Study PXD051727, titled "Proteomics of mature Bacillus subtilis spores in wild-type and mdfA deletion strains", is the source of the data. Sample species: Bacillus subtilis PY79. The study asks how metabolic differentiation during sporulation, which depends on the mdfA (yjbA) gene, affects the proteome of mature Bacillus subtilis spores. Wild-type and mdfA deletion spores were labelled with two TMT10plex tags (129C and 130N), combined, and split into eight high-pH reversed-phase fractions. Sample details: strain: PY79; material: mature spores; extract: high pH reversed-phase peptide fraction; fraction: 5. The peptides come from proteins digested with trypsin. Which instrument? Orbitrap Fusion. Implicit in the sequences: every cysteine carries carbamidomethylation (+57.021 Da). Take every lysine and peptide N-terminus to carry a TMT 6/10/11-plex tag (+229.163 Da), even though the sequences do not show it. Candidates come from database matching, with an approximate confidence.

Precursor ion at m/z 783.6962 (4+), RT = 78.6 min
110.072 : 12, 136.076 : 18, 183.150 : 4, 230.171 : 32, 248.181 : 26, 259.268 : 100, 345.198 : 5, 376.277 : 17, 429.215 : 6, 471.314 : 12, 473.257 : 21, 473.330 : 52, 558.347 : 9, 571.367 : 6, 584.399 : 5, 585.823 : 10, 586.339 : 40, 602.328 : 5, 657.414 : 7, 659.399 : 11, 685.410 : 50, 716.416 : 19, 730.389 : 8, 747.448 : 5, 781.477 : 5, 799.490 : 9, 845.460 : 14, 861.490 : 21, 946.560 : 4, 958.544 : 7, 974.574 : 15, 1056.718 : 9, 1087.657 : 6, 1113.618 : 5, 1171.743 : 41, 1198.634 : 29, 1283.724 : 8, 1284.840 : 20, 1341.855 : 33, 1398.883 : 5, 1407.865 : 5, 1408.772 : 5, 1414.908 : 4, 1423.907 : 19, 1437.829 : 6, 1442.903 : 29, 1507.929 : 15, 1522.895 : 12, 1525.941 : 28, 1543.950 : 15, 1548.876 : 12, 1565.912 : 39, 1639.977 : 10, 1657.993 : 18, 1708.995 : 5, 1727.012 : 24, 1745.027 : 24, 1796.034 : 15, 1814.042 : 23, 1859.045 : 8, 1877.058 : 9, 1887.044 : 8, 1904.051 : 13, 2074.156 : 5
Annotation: 376.277: y1, 473.330: y2, 659.399: y4, 716.416: y5, 845.460: y6, 958.544: y7, 1056.718: b6, 1171.743: b7, 1284.840: b8, 1341.855: b9, 1442.903: b10, 1543.950: b11, 1657.993: b12, 1745.027: b13, 1525.941: b11-H2O, 1639.977: b12-H2O, 1727.012: b13-H2O, 1887.044: b14-H2O, 1414.908: a10, 230.171: cleaved tag
Sequence: SKVIGIDLGTTNSCVAVLEGGEPK
Chance of being right: 99%
Mods: only the fixed ones
Elemental formula: C128[13C]12H238N31[15N]3O43S
Bonds covered: 14 of 23
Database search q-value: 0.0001
Residues whose order the peaks leave open: S1-I6, C14-V17, G21-E22